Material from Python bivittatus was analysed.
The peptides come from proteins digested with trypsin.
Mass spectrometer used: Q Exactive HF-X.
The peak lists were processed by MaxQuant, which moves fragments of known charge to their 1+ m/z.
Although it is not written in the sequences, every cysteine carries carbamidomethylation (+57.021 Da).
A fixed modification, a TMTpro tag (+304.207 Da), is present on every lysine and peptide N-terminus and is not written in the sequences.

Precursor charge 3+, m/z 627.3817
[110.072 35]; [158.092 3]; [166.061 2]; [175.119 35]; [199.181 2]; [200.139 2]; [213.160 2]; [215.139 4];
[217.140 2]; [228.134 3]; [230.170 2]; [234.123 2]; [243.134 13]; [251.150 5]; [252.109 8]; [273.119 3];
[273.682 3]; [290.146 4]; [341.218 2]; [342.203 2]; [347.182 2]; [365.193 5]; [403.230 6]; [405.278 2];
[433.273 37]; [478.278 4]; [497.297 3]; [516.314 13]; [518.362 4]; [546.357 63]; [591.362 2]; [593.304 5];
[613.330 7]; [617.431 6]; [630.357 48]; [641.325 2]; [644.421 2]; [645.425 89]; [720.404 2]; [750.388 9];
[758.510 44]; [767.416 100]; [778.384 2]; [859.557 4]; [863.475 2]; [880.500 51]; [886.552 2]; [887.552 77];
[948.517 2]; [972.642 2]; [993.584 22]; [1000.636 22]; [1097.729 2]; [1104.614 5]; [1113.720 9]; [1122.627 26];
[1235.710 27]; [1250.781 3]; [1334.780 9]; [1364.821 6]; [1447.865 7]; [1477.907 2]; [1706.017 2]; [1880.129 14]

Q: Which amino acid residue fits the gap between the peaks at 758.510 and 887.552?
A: The gap equals 129.042 and corresponds to glutamate (E), which has a residue mass of 129.043.

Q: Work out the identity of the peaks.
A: {"110.072": "immonium H", "158.092": "y1-NH3", "175.119": "y1", "200.139": "int. NL-CO", "213.160": "int. LV", "215.139": "int. LE-CO", "228.134": "int. NL", "243.134": "int. LE", "251.150": "int. LH", "252.109": "int. HN", "273.119": "y2-NH3", "290.146": "y2", "341.218": "int. NLI", "342.203": "int. VLE", "365.193": "int. LHN", "403.230": "y3", "405.278": "a1", "433.273": "b1", "478.278": "int. ILHN", "497.297": "y8++", "516.314": "y4", "518.362": "a2", "546.357": "b2", "613.330": "y5-NH3", "617.431": "a3", "630.357": "y5", "645.425": "b3", "750.388": "y6-NH3", "758.510": "b4", "767.416": "y6", "859.557": "a5", "863.475": "y7-NH3", "880.500": "y7", "887.552": "b5", "972.642": "a6", "993.584": "y8", "1000.636": "b6", "1104.614": "y9-H2O", "1113.720": "b7", "1122.627": "y9", "1235.710": "y10", "1250.781": "b8", "1334.780": "y11", "1364.821": "b9", "1447.865": "y12", "1477.907": "b10", "1706.017": "b12", "1880.129": "precursor"}

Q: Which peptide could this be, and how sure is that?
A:
1) QLVLEILHNLIDR 0.99

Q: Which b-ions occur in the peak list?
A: b1, b2, b3, b4, b5, b6, b7, b8, b9, b10 and b12.

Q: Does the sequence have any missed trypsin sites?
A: It has none.

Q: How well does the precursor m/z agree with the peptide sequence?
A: m/z calculated: 627.3811. Resulting error: +0.9 ppm.